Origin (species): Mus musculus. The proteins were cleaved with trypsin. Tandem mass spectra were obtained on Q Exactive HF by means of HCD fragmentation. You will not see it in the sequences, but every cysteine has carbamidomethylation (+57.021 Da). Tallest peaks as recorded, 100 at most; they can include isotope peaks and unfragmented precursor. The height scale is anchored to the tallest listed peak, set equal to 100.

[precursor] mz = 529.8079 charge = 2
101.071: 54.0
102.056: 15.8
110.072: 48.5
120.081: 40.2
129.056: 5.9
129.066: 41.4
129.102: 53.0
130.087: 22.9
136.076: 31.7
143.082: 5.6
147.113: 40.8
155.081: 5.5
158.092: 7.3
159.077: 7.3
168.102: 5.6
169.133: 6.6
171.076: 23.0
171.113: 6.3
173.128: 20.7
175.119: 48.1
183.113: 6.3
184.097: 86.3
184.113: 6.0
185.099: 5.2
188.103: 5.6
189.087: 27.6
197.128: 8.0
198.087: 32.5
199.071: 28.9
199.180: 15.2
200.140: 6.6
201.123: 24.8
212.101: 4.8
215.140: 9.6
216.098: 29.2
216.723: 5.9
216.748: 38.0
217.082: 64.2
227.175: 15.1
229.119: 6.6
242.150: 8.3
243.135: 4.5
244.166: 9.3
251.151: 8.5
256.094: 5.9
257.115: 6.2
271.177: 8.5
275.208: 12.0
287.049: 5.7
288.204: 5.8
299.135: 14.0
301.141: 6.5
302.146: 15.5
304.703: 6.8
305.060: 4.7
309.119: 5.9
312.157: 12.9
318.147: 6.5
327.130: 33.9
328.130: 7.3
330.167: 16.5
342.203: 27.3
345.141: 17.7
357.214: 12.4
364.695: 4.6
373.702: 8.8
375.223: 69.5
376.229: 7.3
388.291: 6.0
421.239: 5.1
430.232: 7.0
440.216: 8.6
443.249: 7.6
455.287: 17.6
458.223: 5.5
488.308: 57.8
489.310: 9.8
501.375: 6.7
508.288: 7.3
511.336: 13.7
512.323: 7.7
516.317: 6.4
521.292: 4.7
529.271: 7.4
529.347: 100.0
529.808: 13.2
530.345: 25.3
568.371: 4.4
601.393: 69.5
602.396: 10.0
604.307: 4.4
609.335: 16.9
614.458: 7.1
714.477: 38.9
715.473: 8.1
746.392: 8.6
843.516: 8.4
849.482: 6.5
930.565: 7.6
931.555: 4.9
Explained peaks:
a2: 101.071
imm E: 102.056
b2: 129.066
y1-18: 129.102
y1-17: 130.087
y1: 147.113
a3: 188.103
b3-18: 198.087
b3: 216.098
int(SEI-18): 312.157
b4-18: 327.130
b4-18 iso1: 328.130
int(SEI): 330.167
b4: 345.141
y2-18: 357.214
y2: 375.223
y2 iso1: 376.229
a5: 430.232
b5-18: 440.216
int(SEII): 443.249
int(ILK[+100.0160]): 455.287
b5: 458.223
y3: 488.308
y3 iso1: 489.310
prec-17(2+): 521.292
prec(2+): 529.808
int(IILK[+100.0160]): 568.371
y4: 601.393
y4 iso1: 602.396
y5: 714.477
y6: 843.516
Top candidate: GASEIILK[+100.0160]K
Estimated probability: 0.50
Other contenders: GASEILLK[+100.0160]K (0.50)
The I/L forms fit the peaks equally well.
Measured neutral mass: 1057.601 Da